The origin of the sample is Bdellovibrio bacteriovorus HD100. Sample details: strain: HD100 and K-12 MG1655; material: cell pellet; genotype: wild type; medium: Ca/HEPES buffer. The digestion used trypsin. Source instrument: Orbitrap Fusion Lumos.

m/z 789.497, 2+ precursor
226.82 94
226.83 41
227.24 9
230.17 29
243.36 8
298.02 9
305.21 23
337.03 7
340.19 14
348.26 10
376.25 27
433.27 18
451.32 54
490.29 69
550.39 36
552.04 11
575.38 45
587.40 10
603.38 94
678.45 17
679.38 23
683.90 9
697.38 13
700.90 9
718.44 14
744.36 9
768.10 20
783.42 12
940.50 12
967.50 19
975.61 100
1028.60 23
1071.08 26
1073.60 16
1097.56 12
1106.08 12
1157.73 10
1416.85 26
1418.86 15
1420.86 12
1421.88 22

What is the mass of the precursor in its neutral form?
First m/z − 1.00728, then × 2: 1576.979 Da.

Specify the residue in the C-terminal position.
Lysine [K].

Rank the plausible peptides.
(+304.21)-ANIPSLQVK(+304.21)
Match confidence: near certain

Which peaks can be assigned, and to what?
{"cleaved tag": 305.21, "a1": 348.26, "b1": 376.25, "y1": 451.32, "b2": 490.29, "y2": 550.39, "a3": 575.38, "b3": 603.38, "y3": 678.45, "y6": 975.61, "b7": 1028.60}

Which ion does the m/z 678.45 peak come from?
m/z 678.45 = y3; the last 3 residues (QVK), charge 1+.

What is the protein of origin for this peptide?
Translocation and assembly module TamB C-terminal domain-containing protein (Bd2494, Q6MKB2), residues 187 to 195.